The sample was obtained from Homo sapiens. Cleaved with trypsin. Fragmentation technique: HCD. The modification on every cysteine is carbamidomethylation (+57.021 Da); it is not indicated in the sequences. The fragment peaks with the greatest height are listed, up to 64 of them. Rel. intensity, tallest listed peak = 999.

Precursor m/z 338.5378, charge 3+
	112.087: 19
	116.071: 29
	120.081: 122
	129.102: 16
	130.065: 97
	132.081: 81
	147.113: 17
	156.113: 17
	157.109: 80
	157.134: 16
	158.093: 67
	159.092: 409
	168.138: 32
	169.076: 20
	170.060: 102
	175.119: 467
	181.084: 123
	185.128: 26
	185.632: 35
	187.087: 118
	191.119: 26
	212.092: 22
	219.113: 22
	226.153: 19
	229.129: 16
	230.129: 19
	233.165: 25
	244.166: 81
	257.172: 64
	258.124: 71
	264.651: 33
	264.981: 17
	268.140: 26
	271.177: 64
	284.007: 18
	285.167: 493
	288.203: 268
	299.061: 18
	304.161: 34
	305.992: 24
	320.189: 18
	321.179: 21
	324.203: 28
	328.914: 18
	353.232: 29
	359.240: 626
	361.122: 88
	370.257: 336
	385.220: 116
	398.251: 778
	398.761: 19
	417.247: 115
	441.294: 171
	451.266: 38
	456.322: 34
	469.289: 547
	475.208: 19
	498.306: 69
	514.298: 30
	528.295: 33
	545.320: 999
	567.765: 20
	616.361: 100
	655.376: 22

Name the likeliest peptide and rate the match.
  RQIAWALR (99%)

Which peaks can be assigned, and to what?
immonium R-NH3 (112.087) | y1-H2O (157.109) | internal IA-CO (157.134) | y1-NH3 (158.093) | immonium W (159.092) | y1 (175.119) | internal IA (185.128) | b3-NH3++ (191.119) | internal AW-CO (230.129) | a2 (257.172) | internal AW (258.124) | y4-NH3++ (264.651) | b2-NH3 (268.140) | y2-NH3 (271.177) | b2 (285.167) | y2 (288.203) | y3 (359.240) | a3 (370.257) | b3 (398.251) | a4 (441.294) | b4 (469.289) | y4-NH3 (528.295) | y4 (545.320) | y5 (616.361)

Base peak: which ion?
Ion: y4. m/z: 545.320. Corresponds to the last 4 residues (WALR), charge 1+.

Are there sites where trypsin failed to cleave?
1, on the C-terminal side of R1.